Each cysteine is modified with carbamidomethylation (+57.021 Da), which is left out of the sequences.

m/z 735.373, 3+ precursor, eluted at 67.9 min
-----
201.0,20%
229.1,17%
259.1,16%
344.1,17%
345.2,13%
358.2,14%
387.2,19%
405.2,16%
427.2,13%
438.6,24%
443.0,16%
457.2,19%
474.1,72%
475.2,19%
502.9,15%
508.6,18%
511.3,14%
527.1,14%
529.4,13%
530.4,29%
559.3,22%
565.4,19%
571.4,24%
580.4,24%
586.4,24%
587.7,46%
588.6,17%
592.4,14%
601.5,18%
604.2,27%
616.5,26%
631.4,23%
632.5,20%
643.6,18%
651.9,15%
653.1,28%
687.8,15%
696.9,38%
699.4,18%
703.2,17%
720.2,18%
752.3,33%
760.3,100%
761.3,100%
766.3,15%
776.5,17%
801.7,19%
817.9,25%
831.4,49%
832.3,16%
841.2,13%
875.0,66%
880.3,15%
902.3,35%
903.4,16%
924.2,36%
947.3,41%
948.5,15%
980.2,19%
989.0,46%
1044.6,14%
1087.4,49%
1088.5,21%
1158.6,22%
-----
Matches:
- FGVSAAAPVM(+15.99)VAGGAAAGGAAVEEK - probable, 90%
Calculated monoisotopic mass: 2203.0943 Da | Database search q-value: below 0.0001 | Order not fixed by the main ion series: F1-A7, V9-M10, G18-V22, E23-K25
Fragment ions: 405.2 = y3, 559.3 = b12++, 587.7 = b13++, 604.2 = b7, 616.5 = b14++, 651.9 = b15++, 703.2 = y7 or y16++, 752.3 = y17++, 760.3 = y8, 831.4 = y9, 832.3 = y9 iso1, 902.3 = y10, 903.4 = y10 iso1, 947.3 = b10, 948.5 = b10 iso1, 1087.4 = y13, 1088.5 = y13 iso1, 1158.6 = y14

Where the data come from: Taxon: Filifactor alocis. Conditions of this sample: material: cells; medium: fastidious anaerobe agar; time: 3 days; extract: tryptic digest (PreOmics iST). Proteolysis: trypsin. Instrument used: Orbitrap Fusion. Fragmentation used: HCD. Low-resolution MS/MS; allow 0.5 m/z on fragment masses.